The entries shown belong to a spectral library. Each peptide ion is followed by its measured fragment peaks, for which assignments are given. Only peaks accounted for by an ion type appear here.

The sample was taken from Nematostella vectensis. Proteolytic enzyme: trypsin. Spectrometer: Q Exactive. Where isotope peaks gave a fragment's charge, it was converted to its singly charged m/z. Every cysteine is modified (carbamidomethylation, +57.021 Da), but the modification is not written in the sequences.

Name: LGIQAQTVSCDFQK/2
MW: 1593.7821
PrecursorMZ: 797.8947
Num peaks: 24
120.081 126 imm. F
129.102 999 y1-H2O
130.086 68 y1-NH3
143.118 96 a2
147.113 108 y1
171.113 149 b2
258.144 83 y2-NH3
275.172 60 y2
284.197 114 b3
299.172 166 internal-GIQ
363.096 58 internal-SCD
370.210 92 internal-GIQA
412.255 64 b4
422.240 126 y3
483.292 54 b5
537.265 104 y4
697.300 99 y5
784.326 589 y6
883.396 273 y7
984.445 531 y8
1095.482 159 y9-NH3
1112.508 207 y9
1183.541 571 y10
1293.588 144 y11-H2O
Estimated confidence: confident

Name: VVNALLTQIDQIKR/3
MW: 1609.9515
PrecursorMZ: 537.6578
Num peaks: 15
158.092 144 y1-NH3
171.149 988 a2
175.119 268 y1
199.144 261 b2
299.171 453 internal-NAL
313.184 100 b3
544.356 174 y4
659.382 280 y5
772.467 281 y6
900.526 247 y7
1001.573 999 y8
1114.657 715 y9
1227.744 323 y10
1298.783 128 y11
1412.819 418 y12
Estimated confidence: confident